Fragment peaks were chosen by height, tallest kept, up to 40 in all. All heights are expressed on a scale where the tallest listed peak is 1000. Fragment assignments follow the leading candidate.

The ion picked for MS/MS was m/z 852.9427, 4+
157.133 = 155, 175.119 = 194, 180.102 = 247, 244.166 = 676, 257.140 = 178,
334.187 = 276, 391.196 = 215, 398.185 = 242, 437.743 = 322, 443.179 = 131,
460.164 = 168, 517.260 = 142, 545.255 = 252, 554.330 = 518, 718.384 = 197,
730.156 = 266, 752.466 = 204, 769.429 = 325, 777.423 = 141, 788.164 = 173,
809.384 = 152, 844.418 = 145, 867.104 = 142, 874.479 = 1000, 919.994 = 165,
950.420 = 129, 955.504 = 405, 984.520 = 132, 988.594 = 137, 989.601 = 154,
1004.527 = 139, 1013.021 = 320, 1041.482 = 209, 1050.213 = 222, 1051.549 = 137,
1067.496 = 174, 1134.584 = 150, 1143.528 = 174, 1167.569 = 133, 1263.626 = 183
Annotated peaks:
244.17 y2+
554.33 y5+
752.47 y7+
988.59 y9+
769.43 y14++
919.99 y17++
984.52 y18++
1013.02 y19++
718.38 y20+++
955.50 y26+++
1004.53 y27+++
1050.21 y28+++
398.19 b3+
545.26 b4+
1143.53 b9+
334.19 b3-CH4SO+
517.26 a4+
989.60 y9+ isotope
Best match: IM[Oxidation]HFPTWVDLKGEDSVPDTVHHVVVPVNPK
Reliability: 90%
Competing matches: n/a
Mods: oxidation on M2 | Calculated mass: 3407.7336 Da | Error: +2.4 ppm | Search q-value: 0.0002 | Organism: Homo sapiens | Precursor neutral mass: 3407.742 Da | Order not fixed by the main ion series: I1-M2, P5-D9, D14-V16, P17-H21, H22-V23, P26-N28, P29-K30

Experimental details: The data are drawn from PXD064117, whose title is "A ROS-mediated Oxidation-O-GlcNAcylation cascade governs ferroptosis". Sampled organism(s): Homo sapiens. The digest was prepared with trypsin. The spectra come from Orbitrap Fusion Lumos, and fragmentation was by HCD.